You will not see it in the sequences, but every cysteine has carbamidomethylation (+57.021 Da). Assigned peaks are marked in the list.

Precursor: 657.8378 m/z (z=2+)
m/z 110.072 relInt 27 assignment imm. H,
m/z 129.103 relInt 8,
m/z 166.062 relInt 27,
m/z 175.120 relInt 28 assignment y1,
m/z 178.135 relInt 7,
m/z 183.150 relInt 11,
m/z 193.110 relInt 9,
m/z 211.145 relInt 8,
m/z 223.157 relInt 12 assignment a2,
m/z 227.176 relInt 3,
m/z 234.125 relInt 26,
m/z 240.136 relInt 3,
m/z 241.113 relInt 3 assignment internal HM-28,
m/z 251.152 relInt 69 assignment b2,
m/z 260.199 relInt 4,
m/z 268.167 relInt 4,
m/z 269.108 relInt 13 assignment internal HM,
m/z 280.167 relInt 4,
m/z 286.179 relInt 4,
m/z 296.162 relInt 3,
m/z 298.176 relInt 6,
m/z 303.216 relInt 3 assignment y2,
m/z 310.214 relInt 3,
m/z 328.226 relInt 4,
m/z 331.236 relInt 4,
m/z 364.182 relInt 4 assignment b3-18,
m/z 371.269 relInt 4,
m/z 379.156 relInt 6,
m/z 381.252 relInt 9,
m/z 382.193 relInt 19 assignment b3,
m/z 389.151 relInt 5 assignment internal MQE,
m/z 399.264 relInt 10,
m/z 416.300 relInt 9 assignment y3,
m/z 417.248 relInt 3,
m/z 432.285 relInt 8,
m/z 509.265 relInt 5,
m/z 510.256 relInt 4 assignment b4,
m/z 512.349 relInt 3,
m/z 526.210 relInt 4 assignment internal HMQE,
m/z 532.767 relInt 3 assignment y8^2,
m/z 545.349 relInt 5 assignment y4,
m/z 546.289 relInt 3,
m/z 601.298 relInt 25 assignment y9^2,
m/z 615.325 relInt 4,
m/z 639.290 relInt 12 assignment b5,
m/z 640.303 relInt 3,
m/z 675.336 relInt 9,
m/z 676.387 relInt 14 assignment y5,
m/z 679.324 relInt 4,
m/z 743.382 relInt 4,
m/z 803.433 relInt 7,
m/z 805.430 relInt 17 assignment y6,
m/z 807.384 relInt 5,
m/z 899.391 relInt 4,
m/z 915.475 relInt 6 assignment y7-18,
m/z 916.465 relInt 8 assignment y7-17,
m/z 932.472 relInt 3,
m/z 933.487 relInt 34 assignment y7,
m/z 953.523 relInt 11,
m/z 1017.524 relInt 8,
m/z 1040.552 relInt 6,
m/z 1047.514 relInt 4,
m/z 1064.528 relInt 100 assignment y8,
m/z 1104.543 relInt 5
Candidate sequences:
#1 IHMQEMELKR - 0.99
Modifications: none
Share of listed intensity explained: 61%
Bonds covered: 9 of 9
Protein match: RalBP1-associated Eps domain-containing protein 1 (REPS1, Q96D71)
Position in protein: 463-472
Species: Homo sapiens
Neutral mass: 1313.661 Da
Residues whose order the peaks leave open: none

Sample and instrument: The material is from Homo sapiens. Protease for the digest: trypsin. Fragmentation by HCD.